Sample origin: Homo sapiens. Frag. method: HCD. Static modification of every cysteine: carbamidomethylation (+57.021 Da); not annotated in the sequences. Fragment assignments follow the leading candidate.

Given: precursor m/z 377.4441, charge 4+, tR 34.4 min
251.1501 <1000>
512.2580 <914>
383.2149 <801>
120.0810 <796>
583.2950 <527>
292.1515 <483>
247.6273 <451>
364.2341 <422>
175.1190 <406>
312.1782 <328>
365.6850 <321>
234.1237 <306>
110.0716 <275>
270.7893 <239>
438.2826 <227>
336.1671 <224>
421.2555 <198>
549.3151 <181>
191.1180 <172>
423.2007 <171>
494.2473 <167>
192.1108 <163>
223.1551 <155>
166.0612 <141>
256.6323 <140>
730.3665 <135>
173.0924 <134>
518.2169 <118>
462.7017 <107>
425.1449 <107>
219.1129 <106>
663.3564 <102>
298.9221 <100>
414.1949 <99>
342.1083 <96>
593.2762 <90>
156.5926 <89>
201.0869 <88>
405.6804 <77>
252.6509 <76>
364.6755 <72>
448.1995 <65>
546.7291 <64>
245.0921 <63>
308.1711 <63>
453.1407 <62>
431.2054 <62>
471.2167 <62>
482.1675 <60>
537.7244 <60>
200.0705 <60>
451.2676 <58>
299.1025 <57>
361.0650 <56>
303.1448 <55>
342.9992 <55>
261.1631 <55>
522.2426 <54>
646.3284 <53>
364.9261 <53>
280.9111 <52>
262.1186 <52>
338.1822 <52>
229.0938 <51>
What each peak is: 251.1501: b2; 512.2580: y4; 383.2149: y3; 120.0810: Imm-F; 583.2950: y5; 292.1515: y5(2+); 247.6273: y4-H2O(2+); 364.2341: b3; 175.1190: y1; 312.1782: y2; 365.6850: y6(2+); 234.1237: NF-CO internal; 110.0716: Imm-H; 421.2555: b4; 549.3151: b5; 191.1180: FA-CO internal; 494.2473: y4-H2O; 192.1108: y3(2+); 223.1551: a2; 256.6323: y4(2+); 730.3665: y6; 173.0924: AE-CO internal; 219.1129: FA internal; 663.3564: b6; 414.1949: y7-NH3(2+); 156.5926: y2(2+); 201.0869: AE internal; 308.1711: HLG internal; 471.2167: y8-NH3(2+); 646.3284: b6-NH3; 262.1186: NF internal; 229.0938: NN internal
Top candidate: LHLGQNNFAEAHR
Posterior probability: 99%
PTMs: none
Precursor mass error: -1.0 ppm
Protein match: Trafficking protein particle complex subunit 12 (TRAPPC12, Q8WVT3)
Protein's organism: Homo sapiens
Order not fixed by the main ion series: L1-H2